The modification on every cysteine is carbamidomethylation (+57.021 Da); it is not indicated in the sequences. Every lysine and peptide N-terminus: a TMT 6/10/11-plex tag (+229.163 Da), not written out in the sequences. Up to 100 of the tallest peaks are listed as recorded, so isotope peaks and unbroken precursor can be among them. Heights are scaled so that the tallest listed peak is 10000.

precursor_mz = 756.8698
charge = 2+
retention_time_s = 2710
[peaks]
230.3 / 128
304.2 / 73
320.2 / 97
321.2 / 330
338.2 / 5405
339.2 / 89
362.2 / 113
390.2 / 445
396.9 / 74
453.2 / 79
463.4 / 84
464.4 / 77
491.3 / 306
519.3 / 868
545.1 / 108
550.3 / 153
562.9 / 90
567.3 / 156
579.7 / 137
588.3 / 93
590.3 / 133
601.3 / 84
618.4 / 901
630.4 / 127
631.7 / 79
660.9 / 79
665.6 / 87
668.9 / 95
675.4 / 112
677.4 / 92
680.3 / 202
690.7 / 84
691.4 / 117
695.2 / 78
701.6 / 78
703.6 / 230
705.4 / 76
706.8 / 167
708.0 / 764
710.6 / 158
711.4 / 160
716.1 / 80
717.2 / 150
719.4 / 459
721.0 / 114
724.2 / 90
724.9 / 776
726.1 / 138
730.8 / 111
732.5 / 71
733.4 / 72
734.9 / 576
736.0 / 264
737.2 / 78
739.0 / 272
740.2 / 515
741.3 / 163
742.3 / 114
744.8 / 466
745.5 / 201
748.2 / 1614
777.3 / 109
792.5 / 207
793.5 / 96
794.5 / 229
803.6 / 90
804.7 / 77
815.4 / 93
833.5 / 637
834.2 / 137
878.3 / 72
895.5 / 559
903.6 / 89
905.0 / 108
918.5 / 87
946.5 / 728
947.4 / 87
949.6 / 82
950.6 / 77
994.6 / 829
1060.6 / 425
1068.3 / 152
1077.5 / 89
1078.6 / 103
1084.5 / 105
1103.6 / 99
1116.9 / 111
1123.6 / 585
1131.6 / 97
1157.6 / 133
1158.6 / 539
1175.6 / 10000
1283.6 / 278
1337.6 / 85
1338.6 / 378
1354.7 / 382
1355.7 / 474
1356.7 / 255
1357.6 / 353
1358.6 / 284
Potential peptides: {"CEVTNLNDYR": 0.99}
PTMs: only the fixed ones
Chemical formula: C60[13C]4H102N17[15N]O22S
Calculated monoisotopic mass: 1511.7241 Da
Bond coverage: 9 of 9
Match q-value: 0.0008
Order not shown by the fragments: none
Peak assignments: y2-NH3 at 321.2; y2 at 338.2; b1 at 390.2; a2 at 491.3; b2 at 519.3; b3 at 618.4; y5 at 680.3; b4 at 719.4; precursor-H2O++ at 748.2; y6 at 794.5; b5 at 833.5; y7 at 895.5; b6 at 946.5; b6 M+1 at 947.4; y8 at 994.6; b7 at 1060.6; y9 at 1123.6; b8-NH3 at 1158.6; b8 at 1175.6; b9 at 1338.6

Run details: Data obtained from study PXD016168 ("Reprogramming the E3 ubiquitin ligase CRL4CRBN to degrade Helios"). The sample was sourced from Homo sapiens. Experimental condition: run type: fraction series; strain: Jurkat; material: cells; health: T-cell acute lymphoblastic leukemia cell line; time: 4 hours; tmt channels: vehicle (DMSO) x3, ALV1 1 µM, ALV2 1 µM; fraction: 24. Digestion was done with trypsin. Instrument and fragmentation method: Orbitrap Fusion Lumos, CID. Expect fragment mass errors of up to 0.5 m/z.